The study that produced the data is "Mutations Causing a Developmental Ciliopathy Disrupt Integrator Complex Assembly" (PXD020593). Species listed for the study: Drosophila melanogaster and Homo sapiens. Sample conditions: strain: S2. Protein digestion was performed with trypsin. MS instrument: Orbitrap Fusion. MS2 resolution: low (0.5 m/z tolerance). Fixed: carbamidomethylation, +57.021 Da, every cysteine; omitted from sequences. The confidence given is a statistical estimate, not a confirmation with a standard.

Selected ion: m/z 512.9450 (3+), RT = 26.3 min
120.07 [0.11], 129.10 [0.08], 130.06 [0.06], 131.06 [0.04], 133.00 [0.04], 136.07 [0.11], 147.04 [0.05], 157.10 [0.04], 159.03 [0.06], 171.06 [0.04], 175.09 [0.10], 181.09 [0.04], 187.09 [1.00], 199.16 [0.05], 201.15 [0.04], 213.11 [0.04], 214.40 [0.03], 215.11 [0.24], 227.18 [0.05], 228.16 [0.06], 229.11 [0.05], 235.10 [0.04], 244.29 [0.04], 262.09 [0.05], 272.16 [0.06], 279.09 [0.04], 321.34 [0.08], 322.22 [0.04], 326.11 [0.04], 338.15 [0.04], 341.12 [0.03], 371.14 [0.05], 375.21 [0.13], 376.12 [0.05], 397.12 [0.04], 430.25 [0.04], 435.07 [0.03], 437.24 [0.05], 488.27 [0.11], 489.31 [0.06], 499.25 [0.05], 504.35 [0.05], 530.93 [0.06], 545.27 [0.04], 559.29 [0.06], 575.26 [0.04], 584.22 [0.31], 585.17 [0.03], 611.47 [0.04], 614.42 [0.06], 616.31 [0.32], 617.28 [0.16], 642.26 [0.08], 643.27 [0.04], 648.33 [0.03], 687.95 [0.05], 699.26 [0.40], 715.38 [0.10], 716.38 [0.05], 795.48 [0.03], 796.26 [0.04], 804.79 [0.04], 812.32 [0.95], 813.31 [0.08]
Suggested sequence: SALVQYCVGAIISR, probability 99%
Chemical formula: C67H113N19O20S
Precursor mass error: +0.1 ppm
Matched intensity: 26%
Backbone bonds with an ion: 11 of 13
Protein match: Integrator complex subunit 10 (IntS10, Q9VZM7)
Order not fixed by the main ion series: S1-A2, Y6-C7
Ion assignments:
m/z 136.07: Y immonium
m/z 157.10: y1-H2O
m/z 159.03: b2
m/z 175.09: y1
m/z 262.09: y2
m/z 272.16: b3
m/z 371.14: b4
m/z 375.21: y3
m/z 488.27: y4
m/z 499.25: b5
m/z 559.29: y5
m/z 584.22: y10^2
m/z 616.31: y6
m/z 617.28: y6 iso1
m/z 715.38: y7